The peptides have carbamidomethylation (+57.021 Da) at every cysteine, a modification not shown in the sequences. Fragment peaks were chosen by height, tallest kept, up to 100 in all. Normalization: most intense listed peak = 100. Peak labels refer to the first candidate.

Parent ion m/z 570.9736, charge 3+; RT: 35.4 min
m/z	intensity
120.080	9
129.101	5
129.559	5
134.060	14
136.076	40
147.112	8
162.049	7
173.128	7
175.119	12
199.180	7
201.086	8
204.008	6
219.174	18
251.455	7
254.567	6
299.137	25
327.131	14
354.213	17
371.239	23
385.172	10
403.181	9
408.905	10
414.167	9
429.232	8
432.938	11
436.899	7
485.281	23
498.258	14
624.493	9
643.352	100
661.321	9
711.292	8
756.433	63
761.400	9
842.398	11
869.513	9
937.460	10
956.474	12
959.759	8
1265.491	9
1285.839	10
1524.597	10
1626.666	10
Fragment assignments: 175.119: y1 +R | 371.239: y3 +PV | 485.281: y4 +N | 643.352: y6 +AS | 756.433: y7 +L | 869.513: y8 +L | 327.131: b2 +YY | 414.167: b3 +S | 842.398: b7 | 354.213: y3-NH3 | 711.292: b6-H2O | 937.460: b8-H2O | 299.137: a2 | 403.181: int SLSD | 429.232: int LSDL | 136.076: imm. Y
Proposed peptide: YYSLSDLLLASNPVR
Estimated probability: 99%
Modified residues: none; Calculated monoisotopic mass: 1709.8988 Da; Protein match: Fasciclin-like arabinogalactan protein 6 (FLA6, Q9SIL7); Location: 114-128; Measured neutral mass: 1709.899 Da; Order not shown by the fragments: L4-L7, A10-S11, P13-V14

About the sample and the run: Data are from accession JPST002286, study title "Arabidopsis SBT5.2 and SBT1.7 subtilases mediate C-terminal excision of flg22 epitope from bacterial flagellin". The study sought Arabidopsis apoplastic proteases that cleave bacterial flagellin at the C-terminus of the flg22 epitope. Proteins secreted into submerged culture medium were separated by native two-dimensional electrophoresis, active gel pieces were found with a fluorescence-quenching substrate and identified by in-gel digestion proteomics. Flagellin digests made with medium from wild-type and subtilase mutant plants were compared, and the leaf apoplast proteome was compared with the submerged culture medium proteome. Sample details: organism: Arabidopsis thaliana; strain: Columbia; material: native 2D gel piece of submerged culture medium; genotype: wild type; medium: B5 liquid medium with 1% sucrose; extract: in-gel Lys-C/trypsin digest. The proteins were cleaved with trypsin. The fragmentation method was HCD, and the measurements were made on Q Exactive.